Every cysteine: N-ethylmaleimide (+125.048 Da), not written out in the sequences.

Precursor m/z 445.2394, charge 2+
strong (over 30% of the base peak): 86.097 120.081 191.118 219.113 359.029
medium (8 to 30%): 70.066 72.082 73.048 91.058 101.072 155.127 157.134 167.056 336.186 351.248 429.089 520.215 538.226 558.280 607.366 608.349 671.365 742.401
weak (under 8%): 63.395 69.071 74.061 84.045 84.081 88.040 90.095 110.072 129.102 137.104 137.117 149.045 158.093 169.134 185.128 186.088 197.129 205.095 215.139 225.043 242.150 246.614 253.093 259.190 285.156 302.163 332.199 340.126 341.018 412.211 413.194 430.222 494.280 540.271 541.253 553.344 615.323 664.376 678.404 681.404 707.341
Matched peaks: 84.05 is imm Q-NH3, 86.10 is imm L/I, 101.07 is imm Q, 120.08 is imm F, 137.12 is y1-H2O, 155.13 is y1, 157.13 is AI-CO internal, 185.13 is AI internal, 191.12 is a2, 219.11 is b2, 242.15 is IQ internal, 302.16 is y2, 332.20 is b3, 336.19 is y5^2+, 412.21 is y3-H2O, 413.19 is y3-NH3, 430.22 is y3, 494.28 is y4-CH4SO, 540.27 is y4-H2O, 541.25 is y4-NH3, 558.28 is y4, 607.37 is y5-CH4SO, 671.37 is y5, 678.40 is y6-CH4SO, 742.40 is y6
Peptide candidates:
* FAIQQM[+15.9949]K[+8.0142]: 99%
PTMs: oxidation on M6 and a heavy SILAC label on K7 | Formula: C33[13C]6H64N8[15N]2O11S | Calculated mass: 888.4619 Da | Precursor mass error: +2.7 ppm | Backbone bonds with an ion: 6 of 6 | Protein match: Proline dehydrogenase 1, mitochondrial (slgA, Q04499) | Residues: 580-586 | Protein's organism: Drosophila melanogaster | Measured neutral mass: 888.464 Da | Residues whose order the peaks leave open: none

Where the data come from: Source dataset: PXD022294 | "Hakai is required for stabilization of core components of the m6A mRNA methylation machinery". The origin of the sample is Drosophila melanogaster. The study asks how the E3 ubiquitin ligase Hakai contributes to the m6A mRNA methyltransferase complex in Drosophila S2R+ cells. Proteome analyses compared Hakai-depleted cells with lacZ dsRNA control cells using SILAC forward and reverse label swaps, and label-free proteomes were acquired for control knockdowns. S2R+ cells depleted by dsRNA over 6 days, MG132 for 6 h before RIPA lysis; SILAC heavy/light lysates mixed 1:1, in-gel trypsin digestion, C18 StageTips; LC-MS/MS on Q Exactive Plus, MaxQuant quantification. Sample conditions: strain: S2R+; material: cells; silac mix: Hakai knockdown (heavy) vs lacZ control knockdown (light), forward. The proteins underwent trypsin digestion. Fragmentation by HCD; spectra measured on Q Exactive Plus.